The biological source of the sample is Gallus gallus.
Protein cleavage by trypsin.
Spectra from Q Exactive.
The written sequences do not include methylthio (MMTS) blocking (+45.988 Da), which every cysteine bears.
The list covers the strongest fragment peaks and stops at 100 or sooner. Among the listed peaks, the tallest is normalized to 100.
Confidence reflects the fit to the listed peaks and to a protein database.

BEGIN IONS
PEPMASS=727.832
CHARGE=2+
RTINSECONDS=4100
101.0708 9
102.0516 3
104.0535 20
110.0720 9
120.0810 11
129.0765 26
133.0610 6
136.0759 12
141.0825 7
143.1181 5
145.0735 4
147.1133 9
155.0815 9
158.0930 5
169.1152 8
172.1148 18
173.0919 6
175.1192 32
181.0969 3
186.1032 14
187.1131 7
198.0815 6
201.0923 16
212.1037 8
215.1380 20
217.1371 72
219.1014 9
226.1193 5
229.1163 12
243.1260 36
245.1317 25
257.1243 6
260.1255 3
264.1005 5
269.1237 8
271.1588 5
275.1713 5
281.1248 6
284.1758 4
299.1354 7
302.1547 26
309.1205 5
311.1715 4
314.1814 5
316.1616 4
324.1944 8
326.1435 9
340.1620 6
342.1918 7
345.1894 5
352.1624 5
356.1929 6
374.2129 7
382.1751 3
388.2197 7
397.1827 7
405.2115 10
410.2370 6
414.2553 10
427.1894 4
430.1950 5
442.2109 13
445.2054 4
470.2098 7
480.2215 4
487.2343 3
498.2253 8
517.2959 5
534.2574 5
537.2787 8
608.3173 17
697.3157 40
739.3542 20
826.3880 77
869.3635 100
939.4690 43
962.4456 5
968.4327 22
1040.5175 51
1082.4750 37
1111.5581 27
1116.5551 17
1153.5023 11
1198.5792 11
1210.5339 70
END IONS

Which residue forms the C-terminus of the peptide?
Arginine, symbol R.

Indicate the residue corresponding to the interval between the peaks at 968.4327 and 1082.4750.
The peaks are 114.0423 apart, matching asparagine (N) with residue mass 114.0429.

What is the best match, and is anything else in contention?
MLGANVGDYETER
Probability correct: 0.99
Alternative assignments: nothing close

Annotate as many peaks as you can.
175.1192 -> y1, 405.2115 -> y3, 534.2574 -> y4, 697.3157 -> y5, 869.3635 -> y7, 968.4327 -> y8, 1082.4750 -> y9, 1153.5023 -> y10, 1210.5339 -> y11, 245.1317 -> b2, 302.1547 -> b3, 487.2343 -> b5, 158.0930 -> y1-NH3, 470.2098 -> b5-NH3, 217.1371 -> a2, 356.1929 -> LGAN internal, 104.0535 -> imm. M, 136.0759 -> imm. Y
Probably co-isolated: AGAGSATLSMAYAGAR (2+), giving 257.1243 -> b4, 374.2129 -> y4, 537.2787 -> y5, 608.3173 -> y6, 739.3542 -> y7, 826.3880 -> y8, 939.4690 -> y9, 1040.5175 -> y10, 1111.5581 -> y11